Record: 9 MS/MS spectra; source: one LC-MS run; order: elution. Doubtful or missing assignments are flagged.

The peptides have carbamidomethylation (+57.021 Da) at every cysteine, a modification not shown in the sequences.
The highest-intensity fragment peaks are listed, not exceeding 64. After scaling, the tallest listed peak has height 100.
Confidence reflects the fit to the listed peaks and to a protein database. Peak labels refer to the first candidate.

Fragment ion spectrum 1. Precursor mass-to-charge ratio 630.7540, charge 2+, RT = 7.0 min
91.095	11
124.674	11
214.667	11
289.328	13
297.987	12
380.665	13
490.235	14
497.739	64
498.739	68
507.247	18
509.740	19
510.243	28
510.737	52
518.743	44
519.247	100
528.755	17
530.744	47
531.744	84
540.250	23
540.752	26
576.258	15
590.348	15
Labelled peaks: no ion series assigned
ID: no peptide assigned

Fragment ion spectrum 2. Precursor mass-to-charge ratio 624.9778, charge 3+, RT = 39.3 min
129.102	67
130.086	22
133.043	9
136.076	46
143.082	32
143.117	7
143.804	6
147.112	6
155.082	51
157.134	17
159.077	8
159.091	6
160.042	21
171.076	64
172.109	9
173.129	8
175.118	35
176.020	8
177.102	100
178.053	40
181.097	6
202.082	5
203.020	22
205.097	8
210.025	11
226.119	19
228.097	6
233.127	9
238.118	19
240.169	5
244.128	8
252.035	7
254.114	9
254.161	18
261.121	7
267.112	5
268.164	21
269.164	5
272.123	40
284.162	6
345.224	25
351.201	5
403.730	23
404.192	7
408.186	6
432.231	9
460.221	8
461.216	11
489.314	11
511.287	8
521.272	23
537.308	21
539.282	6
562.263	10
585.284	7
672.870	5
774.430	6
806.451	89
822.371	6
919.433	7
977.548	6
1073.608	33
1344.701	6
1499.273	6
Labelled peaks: no ion series assigned
ID: none found

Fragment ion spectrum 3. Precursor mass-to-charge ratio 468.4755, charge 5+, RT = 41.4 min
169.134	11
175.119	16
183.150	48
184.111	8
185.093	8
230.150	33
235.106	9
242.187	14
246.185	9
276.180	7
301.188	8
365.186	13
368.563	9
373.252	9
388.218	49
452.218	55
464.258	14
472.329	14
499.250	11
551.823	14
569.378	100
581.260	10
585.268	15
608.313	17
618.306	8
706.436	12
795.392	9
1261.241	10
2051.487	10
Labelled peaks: 175.119 is y1 | 242.187 is b2 | 373.252 is y3 | 472.329 is y4 | 569.378 is y5 | 706.436 is y6
ID: KLPLTQHMSIPSSVIHPVVVR
Assignment confidence: 90%

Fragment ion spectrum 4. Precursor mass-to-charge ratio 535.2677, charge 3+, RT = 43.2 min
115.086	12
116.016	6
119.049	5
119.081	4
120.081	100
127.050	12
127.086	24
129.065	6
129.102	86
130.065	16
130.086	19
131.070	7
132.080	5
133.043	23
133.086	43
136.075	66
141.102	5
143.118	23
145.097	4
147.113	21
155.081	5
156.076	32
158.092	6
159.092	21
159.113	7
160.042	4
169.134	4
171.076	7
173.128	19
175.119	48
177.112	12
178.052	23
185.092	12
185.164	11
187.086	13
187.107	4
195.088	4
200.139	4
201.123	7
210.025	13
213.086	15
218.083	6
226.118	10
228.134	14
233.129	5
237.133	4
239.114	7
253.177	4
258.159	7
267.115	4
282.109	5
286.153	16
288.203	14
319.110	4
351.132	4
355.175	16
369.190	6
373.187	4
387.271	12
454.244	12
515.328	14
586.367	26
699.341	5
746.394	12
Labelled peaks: 133.043 is imm C(cam) | 158.092 is y1-NH3 | 159.092 is imm W | 175.119 is y1 | 258.159 is a2 | 286.153 is b2 | 288.203 is y2 | 355.175 is b3-H2O | 373.187 is b3 | 387.271 is y3 | 454.244 is b4-H2O | 515.328 is y4 | 586.367 is y5 | 746.394 is y6
ID: VWSVPDSSCAQVLR
Assignment confidence: 99%

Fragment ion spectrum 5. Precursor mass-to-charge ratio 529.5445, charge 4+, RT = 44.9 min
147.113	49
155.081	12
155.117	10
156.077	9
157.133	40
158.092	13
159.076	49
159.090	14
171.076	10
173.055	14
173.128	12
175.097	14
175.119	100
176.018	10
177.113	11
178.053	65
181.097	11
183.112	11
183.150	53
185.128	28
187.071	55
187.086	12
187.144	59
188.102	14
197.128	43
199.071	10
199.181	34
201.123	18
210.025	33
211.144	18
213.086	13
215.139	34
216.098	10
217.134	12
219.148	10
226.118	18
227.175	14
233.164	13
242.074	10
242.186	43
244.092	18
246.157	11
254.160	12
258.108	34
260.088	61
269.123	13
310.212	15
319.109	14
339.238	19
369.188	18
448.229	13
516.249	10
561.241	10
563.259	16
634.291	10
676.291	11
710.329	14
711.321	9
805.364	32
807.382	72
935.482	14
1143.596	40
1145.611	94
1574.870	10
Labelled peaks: 158.092 is y1-NH3 | 175.119 is y1 | 242.074 is b3-H2O | 244.092 is int. GDA | 258.108 is int. DAA | 260.088 is b3 | 339.238 is int. LKP | 563.259 is y4 | 710.329 is y5 | 807.382 is y6 | 935.482 is y7 | 1145.611 is y9
ID: SGDAAIITLKPIKPFCVER
Assignment confidence: 90%

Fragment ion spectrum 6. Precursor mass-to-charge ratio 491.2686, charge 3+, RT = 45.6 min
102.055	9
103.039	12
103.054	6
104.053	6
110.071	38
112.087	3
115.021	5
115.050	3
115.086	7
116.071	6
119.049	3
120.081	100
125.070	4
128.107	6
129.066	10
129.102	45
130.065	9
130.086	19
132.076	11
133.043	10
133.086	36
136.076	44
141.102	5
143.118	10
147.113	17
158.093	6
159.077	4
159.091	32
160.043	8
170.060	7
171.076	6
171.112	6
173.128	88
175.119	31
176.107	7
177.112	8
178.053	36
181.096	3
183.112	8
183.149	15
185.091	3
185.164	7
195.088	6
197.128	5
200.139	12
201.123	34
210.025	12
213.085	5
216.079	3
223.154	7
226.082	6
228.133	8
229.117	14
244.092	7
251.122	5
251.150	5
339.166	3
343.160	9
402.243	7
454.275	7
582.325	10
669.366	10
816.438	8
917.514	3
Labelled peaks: 102.055 is imm E | 110.071 is imm H | 120.081 is imm F | 129.102 is y1-H2O | 130.086 is y1-NH3 | 147.113 is y1 | 173.128 is a2 | 183.112 is b2-H2O | 201.123 is b2 | 343.160 is int. VEN | 454.275 is y4 | 669.366 is y6 | 816.438 is y7
ID: SLVENLFSQGHIK
Assignment confidence: 90%

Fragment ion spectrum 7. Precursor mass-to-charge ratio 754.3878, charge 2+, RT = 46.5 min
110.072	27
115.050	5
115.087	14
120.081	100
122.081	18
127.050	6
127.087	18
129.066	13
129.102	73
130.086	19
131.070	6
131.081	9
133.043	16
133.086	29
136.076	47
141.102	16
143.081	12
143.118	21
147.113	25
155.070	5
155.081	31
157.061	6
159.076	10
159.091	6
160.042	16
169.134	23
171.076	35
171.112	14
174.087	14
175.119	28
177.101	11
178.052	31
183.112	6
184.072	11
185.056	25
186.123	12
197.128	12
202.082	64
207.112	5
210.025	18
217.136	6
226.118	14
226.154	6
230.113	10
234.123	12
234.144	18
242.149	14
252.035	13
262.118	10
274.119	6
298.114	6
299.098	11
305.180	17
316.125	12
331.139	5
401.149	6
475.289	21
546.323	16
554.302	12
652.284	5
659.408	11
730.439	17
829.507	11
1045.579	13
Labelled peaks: 120.081 is imm F | 129.102 is y1-H2O | 130.086 is y1-NH3 | 147.113 is y1 | 174.087 is a2 | 184.072 is b2-H2O | 185.056 is b2-NH3 | 202.082 is b2 | 234.144 is y2 | 242.149 is int. LAG | 298.114 is b3-H2O | 299.098 is b3-NH3 | 305.180 is y3 | 316.125 is b3 | 475.289 is y5 | 546.323 is y6 | 659.408 is y7 | 730.439 is y8 | 829.507 is y9 | 1045.579 is y11
ID: NSNFSEVALAGLASK
Assignment confidence: 99%

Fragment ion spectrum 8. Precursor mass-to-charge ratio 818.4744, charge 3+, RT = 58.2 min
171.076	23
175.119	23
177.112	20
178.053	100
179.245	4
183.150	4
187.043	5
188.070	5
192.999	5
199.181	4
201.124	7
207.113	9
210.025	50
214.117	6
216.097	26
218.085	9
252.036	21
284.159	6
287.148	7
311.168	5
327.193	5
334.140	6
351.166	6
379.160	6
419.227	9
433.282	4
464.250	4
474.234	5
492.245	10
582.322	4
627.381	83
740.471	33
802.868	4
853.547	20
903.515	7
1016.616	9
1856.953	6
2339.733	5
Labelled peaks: no ion series assigned
ID: unidentified

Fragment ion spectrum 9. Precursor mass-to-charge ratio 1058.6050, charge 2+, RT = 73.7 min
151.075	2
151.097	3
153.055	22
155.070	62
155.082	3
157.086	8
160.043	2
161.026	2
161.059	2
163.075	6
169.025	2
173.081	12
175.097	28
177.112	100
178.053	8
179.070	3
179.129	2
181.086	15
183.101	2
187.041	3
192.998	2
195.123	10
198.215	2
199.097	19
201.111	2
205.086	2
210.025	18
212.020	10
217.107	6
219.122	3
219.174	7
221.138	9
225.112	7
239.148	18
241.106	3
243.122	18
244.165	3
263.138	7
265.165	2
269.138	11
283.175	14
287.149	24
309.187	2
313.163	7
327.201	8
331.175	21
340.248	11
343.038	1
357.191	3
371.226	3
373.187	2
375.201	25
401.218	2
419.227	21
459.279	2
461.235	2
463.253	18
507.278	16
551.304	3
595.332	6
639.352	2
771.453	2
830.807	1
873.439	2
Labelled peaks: no ion series assigned
ID: unidentified

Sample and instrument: The analysed material came from Xenopus laevis. Formaldehyde cross-linked oocyte lysate, Sephacryl S400 size-exclusion, immunoprecipitation of void fractions, tryptic digestion, C18 Sep-Pak desalting; 90 min reversed-phase C18 gradient on Agilent 1200 HPLC with Q Exactive Plus. The protease here was trypsin.